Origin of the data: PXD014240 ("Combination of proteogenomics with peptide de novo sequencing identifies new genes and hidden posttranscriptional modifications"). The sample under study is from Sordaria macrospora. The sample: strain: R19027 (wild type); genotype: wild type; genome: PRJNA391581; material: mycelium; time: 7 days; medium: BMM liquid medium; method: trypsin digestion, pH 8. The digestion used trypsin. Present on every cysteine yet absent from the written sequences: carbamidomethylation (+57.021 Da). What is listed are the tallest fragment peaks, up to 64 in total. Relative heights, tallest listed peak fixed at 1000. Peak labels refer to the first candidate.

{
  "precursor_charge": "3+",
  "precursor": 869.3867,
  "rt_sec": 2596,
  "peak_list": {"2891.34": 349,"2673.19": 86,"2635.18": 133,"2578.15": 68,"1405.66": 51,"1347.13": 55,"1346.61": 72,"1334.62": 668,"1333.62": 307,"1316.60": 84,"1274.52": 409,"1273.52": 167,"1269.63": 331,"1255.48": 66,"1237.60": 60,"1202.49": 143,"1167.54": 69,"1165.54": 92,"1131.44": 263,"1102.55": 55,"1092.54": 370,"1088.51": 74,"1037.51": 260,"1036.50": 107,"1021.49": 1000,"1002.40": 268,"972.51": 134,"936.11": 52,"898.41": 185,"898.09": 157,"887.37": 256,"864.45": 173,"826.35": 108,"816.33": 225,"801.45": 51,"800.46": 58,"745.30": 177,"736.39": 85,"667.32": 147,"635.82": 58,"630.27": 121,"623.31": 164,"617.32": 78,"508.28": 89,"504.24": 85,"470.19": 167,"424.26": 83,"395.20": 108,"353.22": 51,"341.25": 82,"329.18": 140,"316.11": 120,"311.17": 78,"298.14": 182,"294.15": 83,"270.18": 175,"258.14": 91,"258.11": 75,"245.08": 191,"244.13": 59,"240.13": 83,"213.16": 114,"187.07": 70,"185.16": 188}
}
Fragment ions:
240.13 internal-AAP
244.13 b2
258.11 internal-DAA
294.15 y2
298.14 internal-PAE
311.17 internal-AAPA
316.11 internal-EDA
395.20 y3
470.19 b4-H2O
508.28 y4
623.31 y5
630.27 b6
667.32 y13^2+
736.39 y6
745.30 b7
816.33 b8
864.45 y8
887.37 b9
972.51 y10-CH4SO
1002.40 b10
1036.50 y10
1131.44 b11
1165.54 y11
1202.49 b12
1269.63 y13-CH4SO
1273.52 b13
1316.60 y13-NH3
1333.62 y13
Best candidate: KDEDAADAADEAAPAEGDGAIDLTM(+15.99)K (99%)
Calculated monoisotopic mass: 2605.1337 Da
Explained intensity: 42%
Cleavages seen: 17 of 25
Organism: Sordaria macrospora
Stretches of unproven order: K1-D2, E3-A6, P14-A15, G17-D18, G19-A20, M25-K26